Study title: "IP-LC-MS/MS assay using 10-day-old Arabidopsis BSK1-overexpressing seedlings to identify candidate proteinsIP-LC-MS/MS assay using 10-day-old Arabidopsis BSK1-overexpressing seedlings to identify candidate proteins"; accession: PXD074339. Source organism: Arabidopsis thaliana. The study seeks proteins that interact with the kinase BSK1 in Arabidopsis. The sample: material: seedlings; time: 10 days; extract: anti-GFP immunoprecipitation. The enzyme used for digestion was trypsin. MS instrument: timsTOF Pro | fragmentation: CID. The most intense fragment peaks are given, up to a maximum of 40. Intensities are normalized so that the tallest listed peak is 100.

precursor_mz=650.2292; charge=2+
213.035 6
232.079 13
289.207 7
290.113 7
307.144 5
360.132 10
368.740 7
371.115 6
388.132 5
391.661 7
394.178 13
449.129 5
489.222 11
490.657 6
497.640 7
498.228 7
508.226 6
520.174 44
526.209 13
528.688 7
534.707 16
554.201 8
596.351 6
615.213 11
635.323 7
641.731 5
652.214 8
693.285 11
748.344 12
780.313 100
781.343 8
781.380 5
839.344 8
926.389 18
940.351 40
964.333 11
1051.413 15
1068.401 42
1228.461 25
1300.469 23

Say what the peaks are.
307.144 = y2; 394.178 = y3; 554.201 = y4; 780.313 = y6; 940.351 = y7; 1068.401 = y8; 534.707 = y8^2; 1228.461 = y9; 232.079 = b2; 360.132 = b3; 520.174 = b4; 290.113 = y2-NH3; 641.731 = prec-NH3^2

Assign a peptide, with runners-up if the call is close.
AC[Carbamidomethyl]QC[Carbamidomethyl]PEC[Carbamidomethyl]SC[Carbamidomethyl]K - 99%